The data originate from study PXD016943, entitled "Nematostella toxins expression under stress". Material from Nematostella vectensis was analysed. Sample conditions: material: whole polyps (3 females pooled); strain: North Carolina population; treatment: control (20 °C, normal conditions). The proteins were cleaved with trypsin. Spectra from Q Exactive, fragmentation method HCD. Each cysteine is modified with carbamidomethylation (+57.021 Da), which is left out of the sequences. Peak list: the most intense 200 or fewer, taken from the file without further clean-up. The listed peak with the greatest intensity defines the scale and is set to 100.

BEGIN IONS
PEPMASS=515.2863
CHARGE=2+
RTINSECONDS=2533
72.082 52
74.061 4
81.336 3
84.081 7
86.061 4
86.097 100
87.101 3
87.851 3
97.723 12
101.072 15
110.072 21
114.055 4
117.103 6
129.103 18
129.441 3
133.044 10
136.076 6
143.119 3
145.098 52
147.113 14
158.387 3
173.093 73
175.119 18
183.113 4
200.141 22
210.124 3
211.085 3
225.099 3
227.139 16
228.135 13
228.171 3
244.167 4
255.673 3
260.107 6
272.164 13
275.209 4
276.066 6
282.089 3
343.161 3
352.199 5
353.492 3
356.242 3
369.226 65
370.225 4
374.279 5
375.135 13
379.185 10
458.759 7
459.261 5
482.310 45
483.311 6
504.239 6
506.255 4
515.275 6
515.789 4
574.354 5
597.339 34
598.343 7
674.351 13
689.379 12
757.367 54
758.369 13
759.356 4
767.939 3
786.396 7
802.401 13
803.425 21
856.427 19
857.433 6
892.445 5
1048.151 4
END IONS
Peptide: (+42.01)-ALNDAEVKK
Match probability: 99%
PTMs: acetylation on the N-terminus
Elemental formula: C44H76N12O16
Calculated mass: 1028.5502 Da
Precursor error: +7.6 ppm
Explained intensity: 30%
Bond coverage: 7 of 8
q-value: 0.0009
Protein: V-type proton ATPase subunit E (NEMVEDRAFT_v1g237075, A7SAS6)
Location: 2-10
Taxon: Nematostella vectensis
Measured neutral mass: 1028.558 Da
Stretches of unproven order: A5-E6
Ion assignments: 147.113 (y1 +K), 275.209 (y2 +K), 374.279 (y3 +V), 574.354 (y5 +AE), 689.379 (y6 +D), 803.425 (y7 +N), 458.759 (y8^2 +L), 114.055 (b1 +(+42.01)-A), 227.139 (b2 +L), 129.103 (y1-H2O), 786.396 (y7-NH3), 86.061 (a1), 343.161 (internal LND), 72.082 (immonium V), 84.081 (immonium K-NH3), 86.097 (immonium L/I), 87.101 (immonium L/I iso1), 459.261 (y8^2 iso1)